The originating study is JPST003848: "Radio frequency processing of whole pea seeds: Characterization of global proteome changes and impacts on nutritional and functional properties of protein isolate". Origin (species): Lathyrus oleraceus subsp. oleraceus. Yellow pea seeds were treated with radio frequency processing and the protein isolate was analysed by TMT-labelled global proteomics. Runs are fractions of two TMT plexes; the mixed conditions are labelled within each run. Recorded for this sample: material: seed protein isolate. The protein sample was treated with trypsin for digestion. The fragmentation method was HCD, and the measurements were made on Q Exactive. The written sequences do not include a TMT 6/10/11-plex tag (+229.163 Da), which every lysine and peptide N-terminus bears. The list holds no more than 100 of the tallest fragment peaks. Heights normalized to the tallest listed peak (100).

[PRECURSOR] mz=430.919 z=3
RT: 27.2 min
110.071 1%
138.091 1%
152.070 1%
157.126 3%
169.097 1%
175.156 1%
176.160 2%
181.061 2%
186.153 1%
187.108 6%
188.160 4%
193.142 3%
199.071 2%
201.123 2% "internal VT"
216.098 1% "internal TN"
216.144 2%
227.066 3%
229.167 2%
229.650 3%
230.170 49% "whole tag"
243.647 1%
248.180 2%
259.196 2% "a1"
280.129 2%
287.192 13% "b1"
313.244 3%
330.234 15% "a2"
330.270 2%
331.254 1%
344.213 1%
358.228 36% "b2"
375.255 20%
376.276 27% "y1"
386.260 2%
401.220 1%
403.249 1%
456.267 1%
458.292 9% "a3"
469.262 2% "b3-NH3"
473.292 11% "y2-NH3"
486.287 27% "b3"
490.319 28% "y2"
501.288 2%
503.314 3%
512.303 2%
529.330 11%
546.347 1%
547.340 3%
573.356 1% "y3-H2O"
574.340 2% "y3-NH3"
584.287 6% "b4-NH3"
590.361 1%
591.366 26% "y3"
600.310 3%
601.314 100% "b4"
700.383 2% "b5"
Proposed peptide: GAQDVTNK
P(correct): 0.99
PTMs: only the fixed ones
Chemical formula: C49[13C]8H97N13[15N]2O18
Matched intensity: 78%
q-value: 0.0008
Protein: Late embryogenesis abundant protein ECP63-like domain-containing protein (KIW84_031478, A0A9D4XRX4)
Location: 201-208
Species: Pisum sativum
Observed mass: 1289.735 Da